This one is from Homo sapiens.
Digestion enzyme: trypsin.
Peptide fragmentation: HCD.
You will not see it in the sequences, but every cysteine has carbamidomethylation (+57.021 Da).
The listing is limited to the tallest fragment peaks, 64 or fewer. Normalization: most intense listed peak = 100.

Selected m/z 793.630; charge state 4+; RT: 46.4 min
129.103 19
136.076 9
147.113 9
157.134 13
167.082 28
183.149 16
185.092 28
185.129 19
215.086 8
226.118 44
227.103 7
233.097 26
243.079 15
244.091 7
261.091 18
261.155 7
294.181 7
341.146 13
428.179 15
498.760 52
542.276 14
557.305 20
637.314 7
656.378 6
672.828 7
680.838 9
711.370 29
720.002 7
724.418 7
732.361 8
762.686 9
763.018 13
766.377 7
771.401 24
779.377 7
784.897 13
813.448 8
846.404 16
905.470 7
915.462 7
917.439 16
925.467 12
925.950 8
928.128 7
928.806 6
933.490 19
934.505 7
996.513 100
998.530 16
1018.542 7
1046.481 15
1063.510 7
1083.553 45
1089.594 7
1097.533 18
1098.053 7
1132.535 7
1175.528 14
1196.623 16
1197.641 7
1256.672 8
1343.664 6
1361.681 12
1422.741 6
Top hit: EMEPLGWIHTQPN(deam)ESPQLSPQDVTTHAK
Posterior probability: 65%
Next best: EMEPLGWIHTQ(deam)PNESPQLSPQDVTTHAK (15%); EMEPLGWIHTQPNESPQLSPQDVTTHAK picked at isotope +1 (5%)
Protein match: Pre-mRNA-processing-splicing factor 8 (PRPF8, Q6P2Q9)
Ions assigned (first sequence):
m/z 996.513: y9
m/z 498.760: y9++
m/z 1083.553: y10
m/z 226.118: int QP
m/z 711.370: y13++
m/z 167.082: int SP-H2O
m/z 185.092: int SP
m/z 233.097: a2
m/z 771.401: y7
m/z 557.305: y5
m/z 129.103: y1-H2O
m/z 261.091: b2
m/z 1196.623: y11
m/z 428.179: int SPQD
m/z 243.079: b2-H2O
m/z 542.276: y10++
m/z 341.146: int QPN(deam)
m/z 147.113: y1
m/z 227.103: int EP
m/z 928.128: y25+++
m/z 244.091: int QD
m/z 656.378: y6